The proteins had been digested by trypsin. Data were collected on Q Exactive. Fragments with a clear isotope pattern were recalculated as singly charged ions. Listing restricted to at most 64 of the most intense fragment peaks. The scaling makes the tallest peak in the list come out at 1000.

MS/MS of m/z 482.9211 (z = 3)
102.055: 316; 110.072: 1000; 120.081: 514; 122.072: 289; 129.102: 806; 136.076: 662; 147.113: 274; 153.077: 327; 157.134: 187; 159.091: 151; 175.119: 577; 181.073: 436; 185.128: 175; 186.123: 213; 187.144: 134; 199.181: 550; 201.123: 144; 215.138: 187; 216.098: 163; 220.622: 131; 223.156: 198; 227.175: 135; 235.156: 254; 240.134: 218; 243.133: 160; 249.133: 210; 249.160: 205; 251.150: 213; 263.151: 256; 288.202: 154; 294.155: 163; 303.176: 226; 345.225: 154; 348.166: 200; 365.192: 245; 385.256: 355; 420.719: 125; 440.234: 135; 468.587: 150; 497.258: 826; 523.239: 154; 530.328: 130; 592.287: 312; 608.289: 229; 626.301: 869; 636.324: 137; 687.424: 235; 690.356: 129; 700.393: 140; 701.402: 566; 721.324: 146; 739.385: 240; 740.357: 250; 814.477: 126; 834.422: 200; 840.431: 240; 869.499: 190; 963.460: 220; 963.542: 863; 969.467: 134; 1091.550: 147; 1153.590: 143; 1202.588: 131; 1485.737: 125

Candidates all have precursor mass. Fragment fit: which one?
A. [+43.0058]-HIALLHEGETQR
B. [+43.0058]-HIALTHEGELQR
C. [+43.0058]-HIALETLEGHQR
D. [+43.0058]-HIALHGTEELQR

Candidate C. Match counts for b and y ions: 7 for A, 7 for B, 15 for C and 7 for D.

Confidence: very likely, 90%
Interpreted peaks: 175.119 is y1+, 303.176 is y2+, 440.234 is y3+, 220.622 is y3++, 497.258 is y4+, 249.133 is y4++, 626.301 is y5+, 739.385 is y6+, 840.431 is y7+, 420.719 is y7++, 969.467 is y8+, 1153.590 is y10+, 181.073 is b1+, 294.155 is b2+, 365.192 is b3+, 608.289 is y5-H2O+, 690.356 is b6-H2O+, 153.077 is a1+, 102.055 is imm E, 110.072 is imm H